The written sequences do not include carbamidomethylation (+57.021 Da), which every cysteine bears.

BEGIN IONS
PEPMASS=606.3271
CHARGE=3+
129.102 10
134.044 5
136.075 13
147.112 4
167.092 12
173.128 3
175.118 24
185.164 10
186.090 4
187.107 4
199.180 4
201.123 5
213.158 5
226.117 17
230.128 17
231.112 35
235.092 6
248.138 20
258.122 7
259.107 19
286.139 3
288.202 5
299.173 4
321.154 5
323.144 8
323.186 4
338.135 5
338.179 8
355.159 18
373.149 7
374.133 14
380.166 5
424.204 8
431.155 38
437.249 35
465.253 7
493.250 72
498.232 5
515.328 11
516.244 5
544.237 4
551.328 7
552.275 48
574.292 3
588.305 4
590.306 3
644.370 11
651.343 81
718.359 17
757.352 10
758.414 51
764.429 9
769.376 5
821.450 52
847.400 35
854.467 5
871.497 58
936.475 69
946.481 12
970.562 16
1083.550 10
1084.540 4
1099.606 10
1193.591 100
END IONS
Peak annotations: 129.102 b2++, 175.118 y1+, 424.204 y7++, 718.359 y6+, 764.429 b14++, 847.400 y7+, 970.562 b9+, 1099.606 b10+
Call: KKGTVVELDEEVTVDR, probability 90%
Mods: none
Monoisotopic mass: 1815.9578 Da
Precursor error: +0.9 ppm
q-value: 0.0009
Protein: Putative replication protein A1 (At2g11150, Q9ZQM9)
Stretches of unproven order: G3-D9, E11-V14

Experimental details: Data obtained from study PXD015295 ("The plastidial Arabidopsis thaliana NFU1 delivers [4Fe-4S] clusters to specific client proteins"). Species sampled: Arabidopsis thaliana. The sample: material: seedlings; time: 14 days; extract: anti-GFP co-immunoprecipitate. Digest: trypsin. The peptides were measured on Q Exactive. Note that fragments of known charge are reported as if singly charged.